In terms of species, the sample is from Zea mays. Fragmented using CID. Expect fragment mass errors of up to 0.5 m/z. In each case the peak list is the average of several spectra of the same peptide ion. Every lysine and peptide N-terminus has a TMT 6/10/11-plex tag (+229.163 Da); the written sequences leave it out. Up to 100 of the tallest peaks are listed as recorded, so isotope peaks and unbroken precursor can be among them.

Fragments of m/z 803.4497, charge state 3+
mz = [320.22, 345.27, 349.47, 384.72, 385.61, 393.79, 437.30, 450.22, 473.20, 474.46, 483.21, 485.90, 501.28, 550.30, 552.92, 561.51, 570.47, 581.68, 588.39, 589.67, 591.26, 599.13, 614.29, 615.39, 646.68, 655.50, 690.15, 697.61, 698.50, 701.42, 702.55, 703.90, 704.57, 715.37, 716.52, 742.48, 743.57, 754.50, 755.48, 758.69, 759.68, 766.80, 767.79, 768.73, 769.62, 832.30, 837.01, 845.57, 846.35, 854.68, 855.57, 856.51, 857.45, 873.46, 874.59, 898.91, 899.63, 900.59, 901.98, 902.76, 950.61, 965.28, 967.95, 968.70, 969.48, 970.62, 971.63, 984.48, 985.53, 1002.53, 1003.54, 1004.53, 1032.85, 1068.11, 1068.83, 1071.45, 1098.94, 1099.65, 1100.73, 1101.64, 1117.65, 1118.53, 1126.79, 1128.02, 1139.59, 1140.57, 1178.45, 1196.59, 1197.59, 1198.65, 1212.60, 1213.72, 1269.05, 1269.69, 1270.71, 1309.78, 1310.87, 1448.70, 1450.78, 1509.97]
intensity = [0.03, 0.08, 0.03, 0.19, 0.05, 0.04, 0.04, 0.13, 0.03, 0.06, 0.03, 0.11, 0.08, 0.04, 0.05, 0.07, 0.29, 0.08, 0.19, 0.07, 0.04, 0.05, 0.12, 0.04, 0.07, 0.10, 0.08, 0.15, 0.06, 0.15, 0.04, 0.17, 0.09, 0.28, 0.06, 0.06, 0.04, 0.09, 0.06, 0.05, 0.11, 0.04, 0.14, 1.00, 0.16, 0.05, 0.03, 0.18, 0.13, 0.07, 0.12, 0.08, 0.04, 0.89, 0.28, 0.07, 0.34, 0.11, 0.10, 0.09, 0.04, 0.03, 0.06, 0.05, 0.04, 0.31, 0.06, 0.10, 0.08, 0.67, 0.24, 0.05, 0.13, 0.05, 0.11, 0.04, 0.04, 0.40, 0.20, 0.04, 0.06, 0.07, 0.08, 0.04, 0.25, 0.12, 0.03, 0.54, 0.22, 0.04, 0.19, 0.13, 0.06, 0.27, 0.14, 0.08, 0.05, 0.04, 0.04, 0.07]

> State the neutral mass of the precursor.
M = (m/z − 1.00728) × 3 = 2407.327 Da.

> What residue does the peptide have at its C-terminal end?
R, arginine.

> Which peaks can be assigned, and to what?
345.27: y3 +AVR | 588.39: y5 +NE | 701.42: y6 +I | 873.46: y8 +AT | 1002.53: y9 +E | 1139.59: y10 +H | 570.47: y10(2+) | 1196.59: y11 +G | 1309.78: y12 +L | 655.50: y12(2+) | 501.28: b3 +GTL | 614.29: b4 +L | 715.37: b5 +T | 899.63: b7 +AL | 970.62: b8 +A | 485.90: b8(2+) | 1099.65: b9 +E | 1212.60: b10 +L | 1269.69: b11 +G | 703.90: b12(2+) +H | 768.73: b13(2+) +E | 854.68: b15(2+) +AT | 967.95: b17(2+) +IN | 1032.85: b18(2+) +E | 1068.11: b19(2+) +A | 1117.65: b20(2+) +V | 984.48: y9-H2O | 759.68: b13-H2O(2+) | 845.57: b15-H2O(2+) | 901.98: b16-H2O(2+) | 615.39: b4+i | 702.55: y6+i | 716.52: b5+i | 874.59: y8+i | 900.59: b7+i | 971.63: b8+i | 1003.54: y9+i | 1100.73: b9+i | 1140.57: y10+i | 1197.59: y11+i | 1213.72: b10+i | 1270.71: b11+i | 1310.87: y12+i

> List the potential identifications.
GTLLTALAELGHEATINEAVR
Confidence in the match: near certain

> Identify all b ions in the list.
b3, b4, b5, b7, b8, b9, b10, b11, b12, b13, b15, b17, b18, b19 and b20.

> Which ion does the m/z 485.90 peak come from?
Ion b8(2+) is the peak at m/z 485.90: the first 8 residues (GTLLTALA), charge 2+.

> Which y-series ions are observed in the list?
y3, y5, y6, y8, y9, y10, y11 and y12.